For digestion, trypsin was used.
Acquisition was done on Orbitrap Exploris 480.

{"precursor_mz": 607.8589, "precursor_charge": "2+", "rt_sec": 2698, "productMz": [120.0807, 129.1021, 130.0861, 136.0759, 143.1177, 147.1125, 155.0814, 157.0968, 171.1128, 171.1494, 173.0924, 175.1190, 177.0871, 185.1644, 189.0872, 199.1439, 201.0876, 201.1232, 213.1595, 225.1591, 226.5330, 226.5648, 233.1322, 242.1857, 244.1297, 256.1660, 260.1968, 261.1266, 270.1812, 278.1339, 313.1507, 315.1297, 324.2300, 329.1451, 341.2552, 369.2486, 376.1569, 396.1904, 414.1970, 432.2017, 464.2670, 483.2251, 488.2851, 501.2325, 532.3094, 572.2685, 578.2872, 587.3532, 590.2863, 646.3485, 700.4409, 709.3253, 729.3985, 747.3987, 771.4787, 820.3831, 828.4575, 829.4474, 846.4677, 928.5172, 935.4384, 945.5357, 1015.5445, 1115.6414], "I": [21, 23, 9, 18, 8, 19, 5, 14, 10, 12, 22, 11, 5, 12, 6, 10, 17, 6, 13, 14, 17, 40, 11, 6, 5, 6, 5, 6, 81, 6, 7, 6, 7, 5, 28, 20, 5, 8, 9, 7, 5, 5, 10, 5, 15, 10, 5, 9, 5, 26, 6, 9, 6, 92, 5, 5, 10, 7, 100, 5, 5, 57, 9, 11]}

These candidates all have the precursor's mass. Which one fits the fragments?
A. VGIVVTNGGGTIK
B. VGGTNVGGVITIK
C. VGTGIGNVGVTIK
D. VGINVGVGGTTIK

Option A. The counts of b and y ions that match are 11 for A, 4 for B, 4 for C and 6 for D.

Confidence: 0.99
Matched peaks: y1 (147.11); y2 (260.20); y6 (532.31); y7 (646.35); y8 (747.40); y9 (846.47); y10 (945.54); y12 (1115.64); b2 (157.10); b3 (270.18); b4 (369.25); y1-NH3 (130.09); y9-H2O (828.46); y9-NH3 (829.45); y10-NH3 (928.52); y10-H2O++ (464.27); a2 (129.10); a3 (242.19); a4 (341.26); int. GI-CO (143.12); int. GI (171.11); int. VV-CO (171.15); int. IV-CO (185.16); int. VV (199.14); int. VT (201.12); int. IV (213.16)